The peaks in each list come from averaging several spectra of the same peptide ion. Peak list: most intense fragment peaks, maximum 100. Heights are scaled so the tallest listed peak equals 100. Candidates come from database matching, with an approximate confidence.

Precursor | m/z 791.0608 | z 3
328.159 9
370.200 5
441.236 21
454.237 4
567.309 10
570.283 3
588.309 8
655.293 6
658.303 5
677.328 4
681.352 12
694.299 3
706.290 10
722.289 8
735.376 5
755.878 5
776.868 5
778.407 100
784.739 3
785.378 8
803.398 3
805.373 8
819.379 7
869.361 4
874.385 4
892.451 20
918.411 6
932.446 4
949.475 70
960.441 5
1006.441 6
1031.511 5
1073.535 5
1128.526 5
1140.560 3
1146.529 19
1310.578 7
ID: AGAQIFSEGGLDYLGNPNLVHAQ
Match confidence: near certain
Modified residues: none
Molecular formula: C105H159N29O34
Theoretical neutral mass: 2370.1604 Da
Bonds covered: 13 of 22
Order taken from the database: A1-Q4, S7-G9, Y13-L14, V20-Q23
Peak identities: 328.159: b(4); 370.200: internal GAQI; 441.236: b(5); 454.237: y(4); 567.309: y(5); 588.309: b(6); 658.303: b(7)-NH3; 681.352: y(6); 755.878: y(14)²⁺; 778.407: y(7); 785.378: precursor-NH3³⁺; 892.451: y(8); 918.411: b(10); 932.446: y(9)-NH3; 949.475: y(9); 1031.511: b(11); 1128.526: b(12)-H2O; 1146.529: b(12)

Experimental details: Source organism: Zea mays. The spectra were recorded with CID fragmentation.